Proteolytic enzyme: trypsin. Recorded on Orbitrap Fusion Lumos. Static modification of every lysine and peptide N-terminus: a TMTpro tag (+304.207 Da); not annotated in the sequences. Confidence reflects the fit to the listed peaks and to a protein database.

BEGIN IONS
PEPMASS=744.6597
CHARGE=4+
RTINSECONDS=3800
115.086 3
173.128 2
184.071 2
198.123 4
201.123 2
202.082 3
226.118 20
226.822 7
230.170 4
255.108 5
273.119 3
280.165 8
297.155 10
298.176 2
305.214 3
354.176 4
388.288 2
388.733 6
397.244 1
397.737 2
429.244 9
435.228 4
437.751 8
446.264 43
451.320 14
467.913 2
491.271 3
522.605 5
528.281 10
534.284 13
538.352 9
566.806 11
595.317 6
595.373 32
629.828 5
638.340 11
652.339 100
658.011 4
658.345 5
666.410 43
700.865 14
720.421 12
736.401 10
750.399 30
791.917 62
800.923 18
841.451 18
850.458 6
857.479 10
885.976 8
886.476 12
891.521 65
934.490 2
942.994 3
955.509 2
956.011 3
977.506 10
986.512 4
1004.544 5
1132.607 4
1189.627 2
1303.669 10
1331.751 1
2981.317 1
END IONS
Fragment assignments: 451.32 -> y1, 538.35 -> y2, 595.37 -> y3, 666.41 -> y4, 397.74 -> y5 2+, 891.52 -> y6, 446.26 -> y6 2+, 720.42 -> b4, 857.48 -> b5, 429.24 -> b5 2+, 1004.54 -> b6, 1132.61 -> b7, 566.81 -> b7 2+, 1189.63 -> b8, 595.32 -> b8 2+, 1303.67 -> b9, 652.34 -> b9 2+, 700.87 -> b10 2+, 750.40 -> b11 2+, 800.92 -> b12 2+, 850.46 -> b13 2+, 885.98 -> b14 2+, 942.99 -> b15 2+, 986.51 -> b16 2+, 388.73 -> y5-H2O 2+, 437.75 -> y6-NH3 2+, 791.92 -> b12-H2O 2+, 841.45 -> b13-H2O 2+, 934.49 -> b15-NH3 2+, 977.51 -> b16-H2O 2+, 173.13 -> TV-CO internal, 184.07 -> NS-H2O internal, 198.12 -> PQ-CO internal, 201.12 -> TV internal, 202.08 -> NS internal, 226.12 -> PQ internal, 255.11 -> ANS-H2O internal, 273.12 -> ANS internal, 280.17 -> PVT-H2O internal, 297.16 -> PQA internal, 298.18 -> PVT internal, 354.18 -> PQAG internal, 397.24 -> PVTV internal, 305.21 -> tag ion, 886.48 -> b14 2+ 13C
Suggested sequence: SQTVHFQGNPVTVANSIPQAGSK 0.99
Modified residues: only the fixed ones
Molecular formula: C118[13C]14H213N33[15N]4O40
Precursor error: -0.8 ppm
Bond coverage: 19 of 22
Measured neutral mass: 2974.610 Da
Order not fixed by the main ion series: S1-V4